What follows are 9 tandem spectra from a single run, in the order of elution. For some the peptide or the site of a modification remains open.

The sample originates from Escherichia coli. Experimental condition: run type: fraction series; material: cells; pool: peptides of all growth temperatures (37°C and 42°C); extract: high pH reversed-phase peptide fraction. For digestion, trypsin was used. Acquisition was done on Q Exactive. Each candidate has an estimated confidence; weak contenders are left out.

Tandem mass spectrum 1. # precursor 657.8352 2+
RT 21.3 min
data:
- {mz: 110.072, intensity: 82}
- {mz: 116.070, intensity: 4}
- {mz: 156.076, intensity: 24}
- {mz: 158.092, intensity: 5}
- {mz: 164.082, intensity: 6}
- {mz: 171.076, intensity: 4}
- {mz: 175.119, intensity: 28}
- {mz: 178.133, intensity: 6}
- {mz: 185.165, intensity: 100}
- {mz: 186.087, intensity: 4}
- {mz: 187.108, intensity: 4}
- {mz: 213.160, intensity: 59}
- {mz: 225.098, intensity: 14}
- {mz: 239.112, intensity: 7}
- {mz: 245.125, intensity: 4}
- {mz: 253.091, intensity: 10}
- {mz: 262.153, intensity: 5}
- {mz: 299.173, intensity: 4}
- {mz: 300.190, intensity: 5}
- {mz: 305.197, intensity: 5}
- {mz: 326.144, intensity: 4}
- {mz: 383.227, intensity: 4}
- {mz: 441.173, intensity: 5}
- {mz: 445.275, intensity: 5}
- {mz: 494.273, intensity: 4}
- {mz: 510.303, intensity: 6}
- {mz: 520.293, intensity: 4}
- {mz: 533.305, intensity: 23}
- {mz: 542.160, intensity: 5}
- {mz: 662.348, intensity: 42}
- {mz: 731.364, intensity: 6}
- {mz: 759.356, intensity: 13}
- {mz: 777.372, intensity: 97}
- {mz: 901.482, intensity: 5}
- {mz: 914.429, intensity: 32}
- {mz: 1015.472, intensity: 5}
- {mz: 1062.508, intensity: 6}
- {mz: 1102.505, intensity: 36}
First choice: LVSTHN(+0.98)EASLSR (0.99)
Fragment ions:
immonium H 110.072
y1-NH3+ 158.092
y1+ 175.119
a2+ 185.165
internal-VS 187.108
b2+ 213.160
internal-HN(+0.98)-CO 225.098
internal-TH 239.112
y2-NH3+ 245.125
internal-HN(+0.98) 253.091
y2+ 262.153
b3+ 300.190
internal-STH 326.144
b4-H2O+ 383.227
internal-STHN(+0.98) 441.173
b5-H2O+ 520.293
y5+ 533.305
y6+ 662.348
y7-H2O+ 759.356
y7+ 777.372
y8+ 914.429
y9+ 1015.472
y10+ 1102.505

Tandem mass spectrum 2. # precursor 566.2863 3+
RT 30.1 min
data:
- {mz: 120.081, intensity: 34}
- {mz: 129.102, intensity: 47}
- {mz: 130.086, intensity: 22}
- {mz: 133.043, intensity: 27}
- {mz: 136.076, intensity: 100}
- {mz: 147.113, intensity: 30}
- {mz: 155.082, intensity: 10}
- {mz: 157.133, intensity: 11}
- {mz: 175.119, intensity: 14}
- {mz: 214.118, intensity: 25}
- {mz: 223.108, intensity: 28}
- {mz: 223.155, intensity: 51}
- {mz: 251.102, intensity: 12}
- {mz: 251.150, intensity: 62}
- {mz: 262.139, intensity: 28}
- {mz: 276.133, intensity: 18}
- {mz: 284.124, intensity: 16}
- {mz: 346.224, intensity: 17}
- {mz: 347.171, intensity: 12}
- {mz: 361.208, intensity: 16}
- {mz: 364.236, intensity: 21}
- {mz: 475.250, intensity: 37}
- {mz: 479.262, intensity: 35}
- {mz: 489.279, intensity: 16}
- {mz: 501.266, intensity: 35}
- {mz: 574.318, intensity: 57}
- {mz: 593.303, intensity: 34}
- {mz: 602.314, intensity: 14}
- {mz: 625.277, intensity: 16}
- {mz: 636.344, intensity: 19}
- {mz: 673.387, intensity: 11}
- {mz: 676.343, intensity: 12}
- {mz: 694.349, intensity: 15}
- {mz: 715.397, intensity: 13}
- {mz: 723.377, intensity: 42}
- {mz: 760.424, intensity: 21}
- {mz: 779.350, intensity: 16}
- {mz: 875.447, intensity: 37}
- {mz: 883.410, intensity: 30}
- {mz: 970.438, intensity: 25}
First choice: HIIN(+0.98)NTQDSVVNVDK (0.90) or HIINN(+0.98)TQDSVVNVDK (0.10)
Fragment ions for the first candidate:
y1-H2O+ 129.102
y1-NH3+ 130.086
y1+ 147.113
internal-VN 214.118
a2+ 223.155
b2+ 251.150
y2+ 262.139
b3-H2O+ 346.224
y3+ 361.208
b3+ 364.236
y4+ 475.250
b4+ 479.262
y5+ 574.318
b5+ 593.303
y6+ 673.387
b6-H2O+ 676.343
b6+ 694.349
y7+ 760.424
y8+ 875.447

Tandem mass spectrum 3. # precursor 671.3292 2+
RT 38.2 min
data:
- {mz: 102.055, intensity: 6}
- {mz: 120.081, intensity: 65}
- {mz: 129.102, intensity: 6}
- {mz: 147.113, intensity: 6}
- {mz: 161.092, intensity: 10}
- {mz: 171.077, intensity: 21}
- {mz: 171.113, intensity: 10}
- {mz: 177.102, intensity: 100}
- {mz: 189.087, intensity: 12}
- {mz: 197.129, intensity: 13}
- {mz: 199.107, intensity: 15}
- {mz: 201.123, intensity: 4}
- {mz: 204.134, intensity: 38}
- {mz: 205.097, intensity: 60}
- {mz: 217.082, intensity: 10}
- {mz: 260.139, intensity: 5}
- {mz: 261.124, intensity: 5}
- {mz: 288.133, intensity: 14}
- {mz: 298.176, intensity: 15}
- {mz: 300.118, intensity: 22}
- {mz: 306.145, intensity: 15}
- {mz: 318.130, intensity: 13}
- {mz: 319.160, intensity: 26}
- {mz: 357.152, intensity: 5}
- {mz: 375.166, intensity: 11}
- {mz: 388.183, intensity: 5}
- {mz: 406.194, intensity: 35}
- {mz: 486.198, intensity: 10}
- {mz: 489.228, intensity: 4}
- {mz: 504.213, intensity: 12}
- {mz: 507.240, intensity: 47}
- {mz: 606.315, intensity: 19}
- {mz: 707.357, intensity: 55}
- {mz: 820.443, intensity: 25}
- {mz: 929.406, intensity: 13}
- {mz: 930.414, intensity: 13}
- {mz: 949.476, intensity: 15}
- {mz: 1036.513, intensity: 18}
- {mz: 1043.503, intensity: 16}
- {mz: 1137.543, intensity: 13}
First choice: GFTSEITVTSN(+0.98)GK (0.99)
Fragment ions:
immonium E 102.055
immonium F 120.081
y1-H2O+ 129.102
y1+ 147.113
internal-TS-CO 161.092
internal-TS-H2O 171.077
a2+ 177.102
internal-TS 189.087
internal-TV 201.123
y2+ 204.134
b2+ 205.097
internal-SE 217.082
b3-H2O+ 288.133
internal-TSE-H2O 300.118
b3+ 306.145
internal-TSE 318.130
y3+ 319.160
b4-H2O+ 375.166
y4-H2O+ 388.183
y4+ 406.194
y5-H2O+ 489.228
b5-H2O+ 504.213
y5+ 507.240
y6+ 606.315
y7+ 707.357
y8+ 820.443
y9+ 949.476
y10+ 1036.513

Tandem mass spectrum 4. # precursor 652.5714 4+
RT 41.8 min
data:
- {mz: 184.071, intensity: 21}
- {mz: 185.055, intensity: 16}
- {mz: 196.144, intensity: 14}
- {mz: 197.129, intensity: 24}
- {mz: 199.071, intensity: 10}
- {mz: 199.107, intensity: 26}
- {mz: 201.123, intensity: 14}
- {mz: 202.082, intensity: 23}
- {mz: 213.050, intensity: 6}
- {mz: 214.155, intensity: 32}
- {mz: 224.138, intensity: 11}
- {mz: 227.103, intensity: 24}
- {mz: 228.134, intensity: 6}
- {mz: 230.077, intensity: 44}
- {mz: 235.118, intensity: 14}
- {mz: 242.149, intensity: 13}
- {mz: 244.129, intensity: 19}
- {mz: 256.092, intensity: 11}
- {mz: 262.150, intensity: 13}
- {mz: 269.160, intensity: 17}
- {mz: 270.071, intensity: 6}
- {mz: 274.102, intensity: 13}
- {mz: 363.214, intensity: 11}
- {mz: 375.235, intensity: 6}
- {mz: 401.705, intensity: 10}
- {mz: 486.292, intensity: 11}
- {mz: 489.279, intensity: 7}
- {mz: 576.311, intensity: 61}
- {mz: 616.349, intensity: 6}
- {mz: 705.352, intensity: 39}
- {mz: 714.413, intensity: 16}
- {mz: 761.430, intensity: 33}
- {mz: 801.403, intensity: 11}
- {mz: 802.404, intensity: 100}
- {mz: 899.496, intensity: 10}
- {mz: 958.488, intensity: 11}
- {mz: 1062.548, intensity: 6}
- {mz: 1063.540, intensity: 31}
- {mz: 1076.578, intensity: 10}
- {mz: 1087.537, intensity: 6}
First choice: NN(+0.98)GSEVQSLDPHKIEGVPESNISR (0.70) or N(+0.98)NGSEVQSLDPHKIEGVPESNISR (0.20)
Fragment ions for the first candidate:
internal-VP 197.129
internal-PE-CO 199.107
internal-SL 201.123
a2+ 202.082
b2-NH3+ 213.050
internal-PE 227.103
internal-VQ 228.134
b2+ 230.077
internal-PH 235.118
internal-GSE-H2O 256.092
y2+ 262.150
b3-NH3+ 270.071
internal-GSE 274.102
internal-PHK 363.214
y3+ 375.235
y7++ 401.705
y4+ 489.279
y5+ 576.311
y6+ 705.352
y7+ 802.404
y9+ 958.488
y10+ 1087.537

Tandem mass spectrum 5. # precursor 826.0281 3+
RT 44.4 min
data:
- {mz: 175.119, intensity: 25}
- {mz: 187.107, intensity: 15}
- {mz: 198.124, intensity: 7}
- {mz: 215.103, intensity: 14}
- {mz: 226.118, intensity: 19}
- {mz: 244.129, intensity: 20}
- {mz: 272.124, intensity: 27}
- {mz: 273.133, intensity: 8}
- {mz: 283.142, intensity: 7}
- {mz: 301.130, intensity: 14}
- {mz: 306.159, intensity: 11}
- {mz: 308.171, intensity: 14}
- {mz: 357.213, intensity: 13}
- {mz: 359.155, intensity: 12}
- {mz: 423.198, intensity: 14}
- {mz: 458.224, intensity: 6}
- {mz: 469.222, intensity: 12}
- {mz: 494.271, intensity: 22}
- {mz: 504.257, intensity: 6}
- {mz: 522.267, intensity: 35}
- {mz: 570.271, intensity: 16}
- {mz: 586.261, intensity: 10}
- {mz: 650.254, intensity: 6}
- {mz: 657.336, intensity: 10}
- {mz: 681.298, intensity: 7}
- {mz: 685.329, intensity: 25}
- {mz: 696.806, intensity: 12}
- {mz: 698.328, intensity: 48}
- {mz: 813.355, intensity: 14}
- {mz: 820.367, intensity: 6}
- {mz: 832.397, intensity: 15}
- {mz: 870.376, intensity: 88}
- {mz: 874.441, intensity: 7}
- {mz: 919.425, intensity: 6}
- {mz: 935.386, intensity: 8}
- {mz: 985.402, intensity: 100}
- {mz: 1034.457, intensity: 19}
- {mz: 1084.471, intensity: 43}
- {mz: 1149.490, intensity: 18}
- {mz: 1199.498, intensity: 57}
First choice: VDGLHYFSDN(+0.98)KDVDGDQTYMR (0.65)
Fragment ions:
y1+ 175.119
a2+ 187.107
b2+ 215.103
a3+ 244.129
b3+ 272.124
internal-HY-CO 273.133
internal-HY 301.130
y2+ 306.159
internal-GLH 308.171
internal-DN(+0.98)K 359.155
internal-DGLH 423.198
internal-N(+0.98)KDV 458.224
y3+ 469.222
a5+ 494.271
b5-H2O+ 504.257
b5+ 522.267
y4+ 570.271
a6+ 657.336
y5-NH3+ 681.298
b6+ 685.329
b12++ 696.806
y5+ 698.328
y6+ 813.355
b7+ 832.397
y7+ 870.376
b8+ 919.425
y8+ 985.402
b9+ 1034.457
y9+ 1084.471
b10+ 1149.490
y10+ 1199.498

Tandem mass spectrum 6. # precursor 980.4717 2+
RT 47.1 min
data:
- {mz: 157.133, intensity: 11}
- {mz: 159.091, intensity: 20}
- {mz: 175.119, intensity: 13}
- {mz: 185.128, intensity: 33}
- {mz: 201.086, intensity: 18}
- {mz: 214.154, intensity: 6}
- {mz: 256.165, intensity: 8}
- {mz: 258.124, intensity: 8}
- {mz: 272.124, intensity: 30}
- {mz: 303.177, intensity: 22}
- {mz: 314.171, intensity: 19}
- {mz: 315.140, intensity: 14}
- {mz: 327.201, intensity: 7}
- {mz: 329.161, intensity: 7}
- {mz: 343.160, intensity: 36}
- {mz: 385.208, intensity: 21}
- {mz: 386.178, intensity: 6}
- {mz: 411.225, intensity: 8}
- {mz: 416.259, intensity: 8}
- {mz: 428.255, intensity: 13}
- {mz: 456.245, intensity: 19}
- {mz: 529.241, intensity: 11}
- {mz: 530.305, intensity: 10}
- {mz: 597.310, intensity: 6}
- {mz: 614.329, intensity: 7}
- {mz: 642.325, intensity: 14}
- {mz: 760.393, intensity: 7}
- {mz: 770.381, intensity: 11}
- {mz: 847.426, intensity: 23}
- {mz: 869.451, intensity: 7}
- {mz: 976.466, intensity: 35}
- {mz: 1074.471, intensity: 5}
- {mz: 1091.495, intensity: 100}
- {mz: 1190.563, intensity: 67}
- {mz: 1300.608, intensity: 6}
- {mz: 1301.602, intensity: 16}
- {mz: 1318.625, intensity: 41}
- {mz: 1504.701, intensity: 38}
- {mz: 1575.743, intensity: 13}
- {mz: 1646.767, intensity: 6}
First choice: IAEAAWQVN(+0.98)ESTENIGAR (0.99)
Fragment ions:
a2+ 157.133
immonium W 159.091
y1+ 175.119
b2+ 185.128
internal-AE 201.086
internal-AW 258.124
internal-AEA 272.124
y3+ 303.177
b3+ 314.171
internal-AAW 329.161
internal-QVN(+0.98) 343.160
b4+ 385.208
y4+ 416.259
b5+ 456.245
internal-WQVN(+0.98) 529.241
y5+ 530.305
a6+ 614.329
b6+ 642.325
y7+ 760.393
b7+ 770.381
y8+ 847.426
b8+ 869.451
y9+ 976.466
y10-NH3+ 1074.471
y10+ 1091.495
y11+ 1190.563
y12-H2O+ 1300.608
b12+ 1301.602
y12+ 1318.625
y13+ 1504.701
y14+ 1575.743
y15+ 1646.767

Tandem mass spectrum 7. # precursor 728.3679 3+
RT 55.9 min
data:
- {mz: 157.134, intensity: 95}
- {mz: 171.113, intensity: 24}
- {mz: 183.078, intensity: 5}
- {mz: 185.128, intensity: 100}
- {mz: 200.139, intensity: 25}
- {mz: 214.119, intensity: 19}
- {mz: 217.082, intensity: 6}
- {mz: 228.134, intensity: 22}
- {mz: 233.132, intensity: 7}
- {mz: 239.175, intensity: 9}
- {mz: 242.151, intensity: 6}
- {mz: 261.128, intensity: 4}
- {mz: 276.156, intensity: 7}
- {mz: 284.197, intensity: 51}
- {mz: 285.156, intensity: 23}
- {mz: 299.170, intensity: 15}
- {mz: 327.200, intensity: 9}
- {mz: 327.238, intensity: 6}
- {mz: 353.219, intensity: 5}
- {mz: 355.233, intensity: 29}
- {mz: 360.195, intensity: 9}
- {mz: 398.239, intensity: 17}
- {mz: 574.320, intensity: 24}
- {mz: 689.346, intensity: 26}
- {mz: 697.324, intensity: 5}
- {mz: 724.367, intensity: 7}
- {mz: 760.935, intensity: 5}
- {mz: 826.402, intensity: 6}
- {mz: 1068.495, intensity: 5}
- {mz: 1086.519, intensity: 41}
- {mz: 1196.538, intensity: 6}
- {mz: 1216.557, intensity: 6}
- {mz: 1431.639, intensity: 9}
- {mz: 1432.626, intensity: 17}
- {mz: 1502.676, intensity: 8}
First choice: ALVAVNLASEEPYHN(+0.98)ALNEK (0.95)
Fragment ions:
a2+ 157.134
internal-VA 171.113
b2+ 185.128
internal-NL-CO 200.139
internal-VN 214.119
internal-SE 217.082
internal-NL 228.134
y2+ 276.156
b3+ 284.197
internal-AVN 285.156
internal-NLA 299.170
internal-VNL 327.200
a4+ 327.238
b4+ 355.233
internal-AVNL 398.239
y5+ 574.320
y6+ 689.346
y7+ 826.402
y9+ 1086.519
y12+ 1431.639
y13+ 1502.676

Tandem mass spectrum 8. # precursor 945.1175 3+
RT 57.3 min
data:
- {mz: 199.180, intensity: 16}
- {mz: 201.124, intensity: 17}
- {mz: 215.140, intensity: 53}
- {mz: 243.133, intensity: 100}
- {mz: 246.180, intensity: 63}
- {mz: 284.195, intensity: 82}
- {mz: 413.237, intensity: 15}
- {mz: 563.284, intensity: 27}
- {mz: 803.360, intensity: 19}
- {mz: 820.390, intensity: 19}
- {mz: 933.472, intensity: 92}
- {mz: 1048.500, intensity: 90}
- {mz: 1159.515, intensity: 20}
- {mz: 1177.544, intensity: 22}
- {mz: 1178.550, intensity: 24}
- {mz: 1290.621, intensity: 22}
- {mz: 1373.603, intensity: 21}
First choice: AVIESENSAER(+0.98)DQLLEN(+0.98)LQEGMEVK (0.45) or AVIESEN(+0.98)SAERDQLLEN(+0.98)LQEGMEVK (0.35)
Fragment ions for the first candidate:
internal-IE-CO 215.140
internal-IE 243.133
y2+ 246.180
b3+ 284.195
b4+ 413.237
y5+ 563.284
y7-NH3+ 803.360
y7+ 820.390
y8+ 933.472
y9+ 1048.500
y10-H2O+ 1159.515
y10+ 1177.544
y10+ isotope 1178.550
y11+ 1290.621

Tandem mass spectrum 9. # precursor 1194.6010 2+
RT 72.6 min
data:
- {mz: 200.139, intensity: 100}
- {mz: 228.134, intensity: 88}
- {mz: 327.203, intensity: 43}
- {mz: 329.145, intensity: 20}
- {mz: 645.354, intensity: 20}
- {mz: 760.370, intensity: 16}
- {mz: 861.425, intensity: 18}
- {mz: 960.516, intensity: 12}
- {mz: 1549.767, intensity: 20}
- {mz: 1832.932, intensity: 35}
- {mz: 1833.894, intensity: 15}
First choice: NIVNDPSVVFDDIVTN(+0.98)EQIQK (0.90)
Fragment ions:
a2+ 200.139
b2+ 228.134
b3+ 327.203
internal-VND 329.145
y5+ 645.354
y6+ 760.370
y7+ 861.425
y8+ 960.516
y13+ 1549.767
y16+ 1832.932